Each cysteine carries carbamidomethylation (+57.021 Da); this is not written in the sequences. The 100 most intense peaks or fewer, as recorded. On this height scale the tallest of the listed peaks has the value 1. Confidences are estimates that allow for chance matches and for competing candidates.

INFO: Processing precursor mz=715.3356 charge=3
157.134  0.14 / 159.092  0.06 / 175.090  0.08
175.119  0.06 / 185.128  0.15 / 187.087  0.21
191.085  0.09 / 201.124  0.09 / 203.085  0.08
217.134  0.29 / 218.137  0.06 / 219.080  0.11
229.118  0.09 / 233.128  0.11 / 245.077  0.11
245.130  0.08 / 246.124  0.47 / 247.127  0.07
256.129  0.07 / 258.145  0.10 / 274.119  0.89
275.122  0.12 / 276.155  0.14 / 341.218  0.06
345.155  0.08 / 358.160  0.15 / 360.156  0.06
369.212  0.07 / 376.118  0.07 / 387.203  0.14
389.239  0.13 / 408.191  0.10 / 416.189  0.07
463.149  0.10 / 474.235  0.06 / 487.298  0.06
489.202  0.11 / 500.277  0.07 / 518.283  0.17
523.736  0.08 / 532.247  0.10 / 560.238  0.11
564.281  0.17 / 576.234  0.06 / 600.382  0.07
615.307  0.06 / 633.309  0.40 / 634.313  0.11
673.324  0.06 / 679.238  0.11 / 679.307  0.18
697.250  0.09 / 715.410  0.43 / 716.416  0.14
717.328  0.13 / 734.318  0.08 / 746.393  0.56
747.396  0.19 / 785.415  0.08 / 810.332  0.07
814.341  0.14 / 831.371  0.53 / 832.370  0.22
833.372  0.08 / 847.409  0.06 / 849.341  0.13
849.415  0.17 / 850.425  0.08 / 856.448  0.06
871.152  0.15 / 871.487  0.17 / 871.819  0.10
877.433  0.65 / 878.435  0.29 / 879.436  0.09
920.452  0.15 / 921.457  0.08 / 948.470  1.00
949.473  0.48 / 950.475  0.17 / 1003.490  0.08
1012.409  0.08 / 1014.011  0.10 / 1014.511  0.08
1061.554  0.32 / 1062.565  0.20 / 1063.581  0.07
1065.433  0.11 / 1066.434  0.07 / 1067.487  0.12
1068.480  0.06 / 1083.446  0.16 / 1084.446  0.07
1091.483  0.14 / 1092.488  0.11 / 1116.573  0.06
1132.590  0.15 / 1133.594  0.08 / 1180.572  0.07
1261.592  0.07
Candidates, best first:
* SWISMEDYAIAMLDEIEK (very high)
Modifications: none | Elemental formula: C95H146N20O32S2 | Theoretical neutral mass: 2142.9853 Da | Error: -0.2 ppm | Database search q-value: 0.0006 | Protein match: NAD(P)-dependent oxidoreductase (H16_A2352, Q0K974) | Residues: 174-191 | Taxon: Cupriavidus necator | Precursor neutral mass: 2142.985 Da | Residues the ladder does not order: S1-W2, M5-E6, E17-K18
Fragment matches: 276.16 -> y2, 389.24 -> y3, 518.28 -> y4, 633.31 -> y5, 746.39 -> y6, 877.43 -> y7, 948.47 -> y8, 1061.55 -> y9, 1132.59 -> y10, 274.12 -> b2, 387.20 -> b3, 474.24 -> b4, 734.32 -> b6, 849.34 -> b7, 1012.41 -> b8, 1083.45 -> b9, 258.15 -> y2-H2O, 1065.43 -> b9-H2O, 246.12 -> a2, 157.13 -> int(AI-CO), 175.09 -> int(AM-CO), 185.13 -> int(AI), 191.09 -> int(SM-CO), 201.12 -> int(IS), 203.09 -> int(AM), 219.08 -> int(SM), 229.12 -> int(LD), 245.08 -> int(ED), 245.13 -> int(ML), 358.16 -> int(LDE), 360.16 -> int(MLD), 376.12 -> int(MED), 463.15 -> int(SMED), 489.20 -> int(MLDE), 159.09 -> imm(W), 247.13 -> a2 M+1, 275.12 -> b2 M+1, 634.31 -> y5 M+1, 747.40 -> y6 M+1, 878.44 -> y7 M+1, 879.44 -> y7 M+2, 949.47 -> y8 M+1, 950.48 -> y8 M+2, 1062.57 -> y9 M+1, 1066.43 -> b9-H2O M+1, 1084.45 -> b9 M+1, 1133.59 -> y10 M+1

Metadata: Taxon: Cupriavidus necator H16. Digestion: trypsin. MS2 spectra: HCD, acquired on Q Exactive HF.